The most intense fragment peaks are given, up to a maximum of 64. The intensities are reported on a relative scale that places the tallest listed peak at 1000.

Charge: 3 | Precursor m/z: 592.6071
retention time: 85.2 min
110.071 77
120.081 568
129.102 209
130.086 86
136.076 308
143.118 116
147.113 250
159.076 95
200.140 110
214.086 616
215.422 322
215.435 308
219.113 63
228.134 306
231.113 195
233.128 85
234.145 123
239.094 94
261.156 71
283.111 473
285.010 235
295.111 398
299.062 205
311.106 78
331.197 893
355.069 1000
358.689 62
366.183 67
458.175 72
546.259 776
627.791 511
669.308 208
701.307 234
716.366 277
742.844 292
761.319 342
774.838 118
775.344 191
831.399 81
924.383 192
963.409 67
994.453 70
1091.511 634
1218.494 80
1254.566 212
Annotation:
147.11: y1 +K
234.15: y2 +S
331.20: y3 +P
716.37: y6 +NRD
358.69: y6++
831.40: y7 +D
994.45: y8 +Y
1091.51: y9 +P
546.26: y9++
1254.57: y10 +Y
627.79: y10++
701.31: y11++ +M[Oxidation]
774.84: y12++ +F
228.13: b3 +GGI
129.10: y1-H2O
130.09: y1-NH3
669.31: y11-CH4SO++
742.84: y12-CH4SO++
200.14: a3
283.11: internal-M[Oxidation]Y-CO
295.11: internal-FM[Oxidation]
311.11: internal-M[Oxidation]Y
458.18: internal-FM[Oxidation]Y
761.32: internal-PYDNRD
120.08: Imm-F
136.08: Imm-Y
775.34: y12++ isotope
Proposed peptide: GGIFM[Oxidation]YPYDNRDPSK (confidence 0.99)
Calculated mass: 1774.7985 Da
Bond coverage: 10 of 14
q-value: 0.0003
Measured neutral mass: 1774.799 Da
Order not fixed by the main ion series: G1-I3, N10-D12

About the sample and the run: Conditions of this sample: organism: microbial mat metagenome (Epsilon- and Gammaproteobacteria); material: filamentous microbial biofilm; setting: shallow-water marine gas vent, about 3 m depth; extract: total protein, Laemmli buffer and urea, in-gel trypsin digest; method: label-free nanoLC-MS/MS, C18, Q Exactive HF, data-dependent acquisition. Digested with trypsin.